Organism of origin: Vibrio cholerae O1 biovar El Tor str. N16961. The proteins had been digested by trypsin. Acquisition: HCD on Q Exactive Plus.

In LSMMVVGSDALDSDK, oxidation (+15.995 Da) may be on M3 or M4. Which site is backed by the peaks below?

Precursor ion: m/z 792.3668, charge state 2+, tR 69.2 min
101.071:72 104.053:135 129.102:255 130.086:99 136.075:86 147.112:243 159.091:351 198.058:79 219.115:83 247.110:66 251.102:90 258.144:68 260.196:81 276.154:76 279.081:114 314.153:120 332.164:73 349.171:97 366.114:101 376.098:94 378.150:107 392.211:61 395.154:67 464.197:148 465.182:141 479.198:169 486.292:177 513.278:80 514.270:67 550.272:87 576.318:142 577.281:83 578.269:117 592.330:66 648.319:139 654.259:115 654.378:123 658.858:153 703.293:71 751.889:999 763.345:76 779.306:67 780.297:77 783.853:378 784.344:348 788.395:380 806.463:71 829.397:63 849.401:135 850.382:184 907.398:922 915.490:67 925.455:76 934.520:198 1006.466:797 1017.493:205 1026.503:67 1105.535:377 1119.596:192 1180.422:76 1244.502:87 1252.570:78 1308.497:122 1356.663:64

LSMM(ox)VVGSDALDSDK, with M4 as the site. Putting the modification on M4 matches b3 at 332.164 and y12 at 1252.570; putting it on M3 does not.

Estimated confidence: near certain, 99%
Fragment matches: imm(M) at 104.05; y1-H2O at 129.10; y1-NH3 at 130.09; y1 at 147.11; b3-H2O at 314.15; b3 at 332.16; y3 at 349.17; internal-SMM(ox) at 366.11; internal-MM(ox)V at 378.15; y4 at 464.20; internal-SMM(ox)V at 465.18; b4 at 479.20; b5-CH4SO at 514.27; a5 at 550.27; y5 at 577.28; b5 at 578.27; y6 at 648.32; y7 at 763.35; parent-NH3++ at 783.85; y8 at 850.38; y9 at 907.40; y10 at 1006.47; y11 at 1105.54; y12 at 1252.57